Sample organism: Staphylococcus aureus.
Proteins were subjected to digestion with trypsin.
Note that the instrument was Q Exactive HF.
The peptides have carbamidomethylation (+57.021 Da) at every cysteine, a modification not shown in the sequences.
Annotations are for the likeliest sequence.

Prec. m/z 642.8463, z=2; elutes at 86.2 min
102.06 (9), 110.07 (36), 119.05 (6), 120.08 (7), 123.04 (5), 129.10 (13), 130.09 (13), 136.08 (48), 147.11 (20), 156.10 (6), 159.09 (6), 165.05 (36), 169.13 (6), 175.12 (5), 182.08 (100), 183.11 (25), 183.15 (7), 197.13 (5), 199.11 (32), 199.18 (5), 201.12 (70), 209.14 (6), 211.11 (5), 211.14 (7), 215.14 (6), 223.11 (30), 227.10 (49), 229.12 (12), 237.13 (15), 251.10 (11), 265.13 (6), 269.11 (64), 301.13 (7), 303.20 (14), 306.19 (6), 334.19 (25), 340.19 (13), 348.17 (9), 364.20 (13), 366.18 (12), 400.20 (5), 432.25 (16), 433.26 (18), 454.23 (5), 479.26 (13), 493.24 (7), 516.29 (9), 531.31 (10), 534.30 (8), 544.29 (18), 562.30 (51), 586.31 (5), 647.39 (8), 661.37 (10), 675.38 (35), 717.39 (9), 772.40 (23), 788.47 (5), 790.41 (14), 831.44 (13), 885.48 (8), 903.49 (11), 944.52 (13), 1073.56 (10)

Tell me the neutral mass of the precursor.
1283.678 Da [(m/z − 1.00728) × 2].

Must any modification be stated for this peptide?
No reportable modification.

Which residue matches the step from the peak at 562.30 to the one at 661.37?
The difference is 99.07, which corresponds to valine (V), residue mass 99.07.

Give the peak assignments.
182.08 (y1); 269.11 (y2); 229.12 (b2); 562.30 (b5); 661.37 (b6); 790.41 (b7); 903.49 (b8); 251.10 (y2-H2O); 211.11 (b2-H2O); 544.29 (b5-H2O); 772.40 (b7-H2O); 885.48 (b8-H2O); 102.06 (a1); 201.12 (a2); 534.30 (a5); 169.13 (VP-CO internal); 197.13 (VP internal); 209.14 (VH-CO internal); 237.13 (VH internal); 334.19 (PVH internal); 348.17 (HVE-H2O internal); 366.18 (HVE internal); 433.26 (VPVH internal); 479.26 (HVEL internal); 675.38 (PVHVEL internal); 110.07 (imm(H)); 136.08 (imm(Y))

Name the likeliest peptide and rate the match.
EVPVHVELISY
Probability correct: 0.99

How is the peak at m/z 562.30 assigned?
For m/z 562.30, the assignment is b5: the first 5 residues (EVPVH), charge 1+.

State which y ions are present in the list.
y1 and y2.

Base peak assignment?
Ion: y1. m/z: 182.08. Corresponds to the last residue (Y), charge 1+.

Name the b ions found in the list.
b2, b5, b6, b7 and b8.